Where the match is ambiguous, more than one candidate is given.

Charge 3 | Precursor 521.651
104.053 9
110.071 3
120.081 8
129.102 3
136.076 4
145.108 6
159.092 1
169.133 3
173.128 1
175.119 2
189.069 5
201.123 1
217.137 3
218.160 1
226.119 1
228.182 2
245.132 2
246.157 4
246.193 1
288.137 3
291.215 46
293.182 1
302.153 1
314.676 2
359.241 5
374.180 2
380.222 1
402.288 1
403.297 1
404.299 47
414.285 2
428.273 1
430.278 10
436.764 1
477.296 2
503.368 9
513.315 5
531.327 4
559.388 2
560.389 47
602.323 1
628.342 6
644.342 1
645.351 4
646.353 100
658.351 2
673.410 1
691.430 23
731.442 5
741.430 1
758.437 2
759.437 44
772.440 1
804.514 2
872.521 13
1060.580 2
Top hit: (+144.10)-TLATDILMGVLK(+144.10)
Confidence in the match: 99%
Molecular formula: C65[13C]6H127N15[15N]2O19S; Matched intensity: 87%; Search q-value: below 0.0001; Source protein: ATP-dependent RNA helicase DHX15 (Dhx15, O35286); Residues: 266-277; Measured neutral mass: 1561.931 Da; Order taken from the database: none
What each peak is:
646.353	b5
560.389	y4
404.299	y2
291.215	y1
759.437	b6
691.430	y5
872.521	b7
430.278	b3
503.368	y3
104.053	immonium M
145.108	tag ion
628.342	b5-H2O
731.442	a6
513.315	b4-H2O
359.241	b2
189.069	internal MG
531.327	b4
246.157	b1
288.137	internal MGV
217.137	internal LM-CO
804.514	y6
1060.580	b9
245.132	internal LM
402.288	a3
741.430	b6-H2O
218.160	a1
302.153	internal LMG

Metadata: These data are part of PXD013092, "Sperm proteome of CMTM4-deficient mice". The sample is from Mus musculus. Conditions of this sample: material: sperm; itraq mix: Cmtm4 knockout and wild type. The peptides come from proteins digested with trypsin. The instrument in this experiment was Q Exactive.